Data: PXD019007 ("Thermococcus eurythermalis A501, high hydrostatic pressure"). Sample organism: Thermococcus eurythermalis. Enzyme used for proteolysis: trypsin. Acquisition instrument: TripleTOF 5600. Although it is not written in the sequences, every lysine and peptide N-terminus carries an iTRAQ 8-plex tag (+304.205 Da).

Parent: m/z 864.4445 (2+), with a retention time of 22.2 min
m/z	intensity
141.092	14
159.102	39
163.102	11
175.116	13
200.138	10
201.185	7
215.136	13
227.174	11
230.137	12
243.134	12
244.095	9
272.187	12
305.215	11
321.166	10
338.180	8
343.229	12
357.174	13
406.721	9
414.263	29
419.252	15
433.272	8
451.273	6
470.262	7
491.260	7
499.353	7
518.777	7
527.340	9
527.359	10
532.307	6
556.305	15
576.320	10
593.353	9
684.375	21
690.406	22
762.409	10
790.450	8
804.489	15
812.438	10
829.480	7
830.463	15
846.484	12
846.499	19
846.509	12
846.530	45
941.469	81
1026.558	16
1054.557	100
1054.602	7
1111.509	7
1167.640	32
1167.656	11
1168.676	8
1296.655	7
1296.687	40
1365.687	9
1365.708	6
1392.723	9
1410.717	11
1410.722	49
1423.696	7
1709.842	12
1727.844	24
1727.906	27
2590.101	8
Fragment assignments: 1054.557 [b6], 941.469 [b5], 1410.722 [b9], 1296.687 [b8], 1167.640 [b7], 684.375 [b3], 1026.558 [a6], 419.252 [b1], 556.305 [b2], 357.174 [int. LEN], 305.215 [whole tag], 812.438 [b4], 762.409 [b10++], 1392.723 [b9-H2O], 470.262 [int. ILEN], 518.777 [b6-H2O++]
First choice: NHQQEILENIEG
Match probability: 99%
Chemical formula: C66[13C]7H118N21[15N]O26
Theoretical neutral mass: 1726.8793 Da
Precursor mass error: -2.8 ppm
Protein: Maltodextrin-binding protein (TEU_03495, A0A097QSP8)
Stretches of unproven order: E11-G12